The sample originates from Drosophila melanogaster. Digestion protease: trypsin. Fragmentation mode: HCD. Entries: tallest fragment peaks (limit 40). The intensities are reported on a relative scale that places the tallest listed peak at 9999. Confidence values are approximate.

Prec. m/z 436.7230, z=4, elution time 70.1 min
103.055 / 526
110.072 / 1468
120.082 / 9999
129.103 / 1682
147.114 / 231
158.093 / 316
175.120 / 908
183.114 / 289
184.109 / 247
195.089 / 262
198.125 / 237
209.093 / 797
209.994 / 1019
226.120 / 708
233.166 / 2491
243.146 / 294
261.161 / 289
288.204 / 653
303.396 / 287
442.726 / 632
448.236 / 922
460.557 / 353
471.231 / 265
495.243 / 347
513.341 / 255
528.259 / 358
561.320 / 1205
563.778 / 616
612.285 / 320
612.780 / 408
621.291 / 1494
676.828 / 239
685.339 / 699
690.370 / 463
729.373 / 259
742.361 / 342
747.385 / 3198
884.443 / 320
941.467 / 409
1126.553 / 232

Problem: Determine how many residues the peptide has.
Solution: The peptide is 15 residues long.

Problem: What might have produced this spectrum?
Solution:
1. FINKDANGHGELC[Carbamidomethyl]IR, confident, 99%

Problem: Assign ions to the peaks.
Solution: 175.120 y1 +R, 288.204 y2 +I, 448.236 y3 +C[Carbamidomethyl], 561.320 y4 +L, 690.370 y5 +E, 747.385 y6 +G, 884.443 y7 +H, 442.726 y7(2+), 941.467 y8 +G, 528.259 y9(2+) +N, 1126.553 y10 +A, 563.778 y10(2+), 621.291 y11(2+) +D, 685.339 y12(2+) +K, 742.361 y13(2+) +N, 495.243 y13(3+), 261.161 b2 +FI, 158.093 y1-17, 729.373 y6-18, 612.285 y11-18(2+), 612.780 y11-17(2+), 676.828 y12-17(2+), 233.166 a2, 195.089 int GH, 243.146 int NK, 110.072 imm. H, 120.082 imm. F